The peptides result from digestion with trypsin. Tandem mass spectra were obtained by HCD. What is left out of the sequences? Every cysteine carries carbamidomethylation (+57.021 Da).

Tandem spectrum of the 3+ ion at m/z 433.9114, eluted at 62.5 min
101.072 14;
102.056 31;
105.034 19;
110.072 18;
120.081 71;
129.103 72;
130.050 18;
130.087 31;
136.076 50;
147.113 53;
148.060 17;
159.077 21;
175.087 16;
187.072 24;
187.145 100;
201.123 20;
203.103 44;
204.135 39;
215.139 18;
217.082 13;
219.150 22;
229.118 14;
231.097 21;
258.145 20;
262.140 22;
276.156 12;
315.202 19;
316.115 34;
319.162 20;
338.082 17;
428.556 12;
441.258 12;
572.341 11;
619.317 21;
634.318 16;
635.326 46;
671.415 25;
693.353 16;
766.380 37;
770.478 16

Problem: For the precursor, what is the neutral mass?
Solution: The expression (m/z − 1.00728) × 3 evaluates to 1298.712 Da.

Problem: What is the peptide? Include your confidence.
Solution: TLDAEVVEKPAK
Match confidence: secure, 99%

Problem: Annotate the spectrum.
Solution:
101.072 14 n/a;
102.056 31 imm. E;
105.034 19 n/a;
110.072 18 n/a;
120.081 71 n/a;
129.103 72 y1-H2O;
130.050 18 n/a;
130.087 31 y1-NH3;
136.076 50 n/a;
147.113 53 y1;
148.060 17 n/a;
159.077 21 n/a;
175.087 16 n/a;
187.072 24 n/a;
187.145 100 a2;
201.123 20 y2-NH3;
203.103 44 n/a;
204.135 39 n/a;
215.139 18 b2;
217.082 13 n/a;
219.150 22 n/a;
229.118 14 n/a;
231.097 21 n/a;
258.145 20 n/a;
262.140 22 n/a;
276.156 12 n/a;
315.202 19 y3;
316.115 34 DAE internal;
319.162 20 n/a;
338.082 17 n/a;
428.556 12 n/a;
441.258 12 y8-H2O(2+);
572.341 11 y5;
619.317 21 n/a;
634.318 16 n/a;
635.326 46 n/a;
671.415 25 y6;
693.353 16 n/a;
766.380 37 n/a;
770.478 16 y7

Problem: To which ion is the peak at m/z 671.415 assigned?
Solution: m/z 671.415 represents y6, namely the last 6 residues (VEKPAK), charge 1+.

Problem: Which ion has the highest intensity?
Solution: At m/z 187.145 the ion is a2, which denotes the first 2 residues (TL), charge 1+, minus CO.

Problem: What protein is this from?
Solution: Negative elongation factor A (NELFA, Q9H3P2), residues 277 to 288.

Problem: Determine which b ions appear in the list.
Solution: b2.